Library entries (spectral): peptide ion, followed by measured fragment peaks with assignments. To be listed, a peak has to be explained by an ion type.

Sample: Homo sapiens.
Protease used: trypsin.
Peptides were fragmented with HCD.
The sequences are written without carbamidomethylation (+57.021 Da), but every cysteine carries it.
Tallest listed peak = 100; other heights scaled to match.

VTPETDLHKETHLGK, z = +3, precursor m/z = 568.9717
110.07, 4 imm(H)
129.10, 8 y1-H2O
147.11, 3 y1
173.13, 42 a2
199.11, 9 int(TP)
201.12, 32 b2
204.14, 13 y2
227.10, 13 int(PE)
251.15, 4 int(LH)
317.22, 10 y3
406.74, 4 y7^2
443.18, 15 int(PETD)
475.27, 5 y8^2
502.27, 96 b9-H2O^2
528.27, 4 b5
531.81, 16 y9^2
535.95, 3 y14^3
536.29, 5 y14^3 M+1
555.33, 6 y5
556.26, 5 int(PETDL)
630.84, 4 y11-H2O^2
631.33, 3 y11-NH3^2
639.85, 24 y11^2
666.35, 3 y6-H2O
684.37, 11 y6
693.32, 6 int(PETDLH)
695.36, 7 y12-H2O^2
704.37, 21 y12^2
743.89, 16 y13-H2O^2
752.90, 100 y13^2
803.42, 4 y14^2
803.92, 6 y14^2 M+1
812.47, 14 y7
949.53, 8 y8
1062.61, 4 y9
1278.69, 3 y11
Est. probability: 99%

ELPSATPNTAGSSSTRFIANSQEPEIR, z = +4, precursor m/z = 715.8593
101.07, 8 imm(Q)
102.06, 7 a1
157.10, 8 int(PS-CO)
167.08, 9 int(PS-H2O)
175.12, 22 y1
185.09, 18 int(PS)
212.10, 14 int(PN)
215.14, 76 a2
225.12, 8 b2-H2O
227.10, 6 int(EP)
238.12, 7 int(PSA-H2O)
243.13, 24 b2
256.13, 9 int(PSA)
257.65, 5 y4^2
288.20, 23 y2
313.15, 6 int(TPN)
357.18, 25 int(PSAT)
514.30, 71 y4
643.34, 26 y5
771.40, 5 y6
824.42, 20 y14^2
858.43, 7 y7
867.93, 8 y15^2
868.44, 14 y15^2 M+1
911.45, 21 b9
930.95, 8 y17-H2O^2
939.97, 100 y17^2
966.98, 7 y18-NH3^2
972.47, 5 y8
975.47, 18 y18^2
1026.01, 5 y19^2
1123.04, 9 y21-NH3^2
1131.56, 38 y21^2
Est. probability: 99%

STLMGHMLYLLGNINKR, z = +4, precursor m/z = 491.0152
60.04, 7 a1
74.06, 3 imm(T)
86.10, 100 imm(L/I)
87.06, 3 imm(N)
104.05, 5 imm(M)
110.07, 5 imm(H)
136.07, 12 imm(Y)
161.09, 12 a2
171.08, 2 b2-H2O
175.12, 4 y1
187.14, 3 int(TL-CO)
189.09, 9 b2
195.09, 3 int(GH)
199.18, 9 int(LL-CO)
215.14, 2 int(TL)
227.17, 3 int(LL)
249.16, 3 int(LY-CO)
277.15, 2 int(LY)
284.16, 3 b3-H2O
326.13, 3 int(MGH)
351.20, 4 y6^2
407.75, 4 y7^2
417.25, 4 y3
510.28, 3 y13^3
530.34, 2 y4
545.82, 2 y9^2
553.96, 3 y14^3
644.38, 2 y5
667.88, 2 y11^2
684.38, 3 y6-NH3
701.40, 13 y6
764.91, 3 y13^2
814.48, 5 y7
Est. probability: 99%

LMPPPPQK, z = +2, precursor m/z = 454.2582
129.10, 19 y1-H2O
130.09, 8 y1-NH3
147.11, 10 y1
167.12, 7 int(PP-CO)
195.11, 13 int(PP)
217.14, 56 a2
226.12, 13 int(PQ)
235.14, 2 y4^2
257.16, 2 y2-H2O
258.15, 5 y2-NH3
275.17, 3 y2
283.67, 12 y5^2
323.17, 9 int(PPQ)
332.20, 32 y6^2
372.23, 32 y3
420.23, 3 int(PPPQ)
451.27, 11 y4-H2O
469.28, 100 y4
517.28, 10 int(PPPPQ)
518.28, 2 b5-H2O
566.33, 76 y5
663.39, 73 y6
Est. probability: 99%